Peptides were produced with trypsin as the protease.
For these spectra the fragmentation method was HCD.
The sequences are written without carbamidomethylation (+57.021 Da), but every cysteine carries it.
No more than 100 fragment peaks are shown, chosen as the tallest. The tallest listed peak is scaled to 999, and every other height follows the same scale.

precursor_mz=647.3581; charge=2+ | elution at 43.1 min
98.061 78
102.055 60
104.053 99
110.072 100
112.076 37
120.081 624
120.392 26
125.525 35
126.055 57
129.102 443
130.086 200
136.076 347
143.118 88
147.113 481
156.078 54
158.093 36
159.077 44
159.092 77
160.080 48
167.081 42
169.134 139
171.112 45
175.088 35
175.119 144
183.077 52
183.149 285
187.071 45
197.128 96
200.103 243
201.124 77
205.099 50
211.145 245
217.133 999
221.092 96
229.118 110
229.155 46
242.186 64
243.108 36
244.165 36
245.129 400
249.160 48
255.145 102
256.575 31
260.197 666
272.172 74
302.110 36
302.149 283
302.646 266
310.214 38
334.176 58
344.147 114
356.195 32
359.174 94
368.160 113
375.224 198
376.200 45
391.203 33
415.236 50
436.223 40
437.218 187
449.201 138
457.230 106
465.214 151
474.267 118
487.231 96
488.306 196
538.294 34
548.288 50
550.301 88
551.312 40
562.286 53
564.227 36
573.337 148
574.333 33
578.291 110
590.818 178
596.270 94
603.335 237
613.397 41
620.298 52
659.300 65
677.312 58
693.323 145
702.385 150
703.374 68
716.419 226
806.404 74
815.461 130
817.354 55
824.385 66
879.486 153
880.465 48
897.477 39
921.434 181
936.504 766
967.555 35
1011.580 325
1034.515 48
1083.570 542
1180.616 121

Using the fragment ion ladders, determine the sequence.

Charge 2+ and m/z 647.3581 put the neutral mass of the precursor at 1292.702 Da.

Take water plus a proton (19.018) as the start and read the y series from the C-terminus:
y1 147.113: +128.095 = K
y2 260.197: +113.084 = L/I
y3 375.224: +115.027 = D
y4 488.306: +113.082 = L/I
y5 603.335: +115.029 = D
y6 716.419: +113.084 = L/I
y7 879.486: +163.067 = Y
y8 936.504: +57.018 = G
y9 1083.570: +147.066 = F
y10 1180.616: +97.046 = P
From: last y ion; to: whole peptide (MH+); difference: 113.09 = L/I

We read the b series from the N-terminus, starting from a proton (1.007):
b2 211.145: +210.138 = possibly L/I + P (order not shown)
b4 415.236: +204.091 = possibly F + G (order not shown)
b5 578.291: +163.055 = Y
b7 806.404: +228.113 = possibly D + L/I, or E + V, or M + P (order not shown)
b9 1034.515: +228.111 = possibly D + L/I, or E + V, or M + P (order not shown)
Mass difference, last b ion to MH+ minus H2O: 241.18 = possibly K + L/I (order not shown)

The assignment is IPFGYLDLDLK, and calculation gives its mass as 1292.702 Da. The masses do not tell L from I, so that choice is not read from the ladders.

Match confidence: 99%
Marked peaks: [(147.113, "y1"), (260.197, "y2"), (375.224, "y3"), (488.306, "y4"), (603.335, "y5"), (716.419, "y6"), (879.486, "y7"), (936.504, "y8"), (1083.570, "y9"), (1180.616, "y10"), (590.818, "y10++"), (211.145, "b2"), (415.236, "b4"), (578.291, "b5"), (806.404, "b7"), (1034.515, "b9"), (129.102, "y1-H2O"), (130.086, "y1-NH3"), (242.186, "y2-H2O"), (183.149, "a2"), (550.301, "a5"), (201.124, "int(LD-CO)"), (217.133, "int(PF-CO)"), (221.092, "int(GY)"), (229.118, "int(LD)"), (245.129, "int(PF)"), (302.149, "int(PFG)"), (334.176, "int(GYL)"), (344.147, "int(DLD)"), (368.160, "int(FGY)"), (449.201, "int(GYLD)"), (457.230, "int(LDLD)"), (465.214, "int(PFGY)"), (693.323, "int(PFGYLD)"), (120.081, "imm F"), (136.076, "imm Y")]